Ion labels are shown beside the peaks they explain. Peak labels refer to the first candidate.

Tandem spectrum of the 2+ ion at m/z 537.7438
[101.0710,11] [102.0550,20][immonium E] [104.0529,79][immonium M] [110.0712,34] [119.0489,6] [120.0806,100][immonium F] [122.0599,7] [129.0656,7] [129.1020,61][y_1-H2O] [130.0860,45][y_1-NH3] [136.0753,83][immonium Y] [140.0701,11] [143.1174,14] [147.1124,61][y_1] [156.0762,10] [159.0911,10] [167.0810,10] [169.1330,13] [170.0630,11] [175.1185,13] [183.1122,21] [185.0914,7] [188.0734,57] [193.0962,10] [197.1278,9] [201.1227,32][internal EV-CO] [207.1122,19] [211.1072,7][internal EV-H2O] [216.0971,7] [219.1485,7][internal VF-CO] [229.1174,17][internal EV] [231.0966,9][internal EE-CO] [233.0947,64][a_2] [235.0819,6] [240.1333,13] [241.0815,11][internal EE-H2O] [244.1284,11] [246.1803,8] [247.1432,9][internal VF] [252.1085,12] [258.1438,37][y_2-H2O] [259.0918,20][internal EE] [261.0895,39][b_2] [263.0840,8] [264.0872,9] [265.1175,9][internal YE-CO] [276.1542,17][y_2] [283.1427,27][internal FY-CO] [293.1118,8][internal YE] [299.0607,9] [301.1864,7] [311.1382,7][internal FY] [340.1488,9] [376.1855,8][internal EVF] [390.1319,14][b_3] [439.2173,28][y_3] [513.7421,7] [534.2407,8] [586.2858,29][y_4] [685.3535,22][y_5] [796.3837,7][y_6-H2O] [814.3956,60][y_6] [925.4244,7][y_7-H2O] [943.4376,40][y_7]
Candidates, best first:
- MEEVFYEK (firm, 99%)
Modified residues: none; Chemical formula: C49H71N9O16S; Error: -0.8 ppm; Matched intensity: 71%; Cleavages seen: 7 of 7

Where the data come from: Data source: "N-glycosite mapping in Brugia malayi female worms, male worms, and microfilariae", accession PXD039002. The sample material stems from Brugia malayi. Recorded for this sample: material: microfilariae; time: microfilariae; treatment: PNGase F deglycosylation in 18O water; extract: total tryptic peptides (no enrichment). Peptides were generated by digestion with trypsin. The peptide ions were fragmented by HCD; the mass spectrometer was Q Exactive.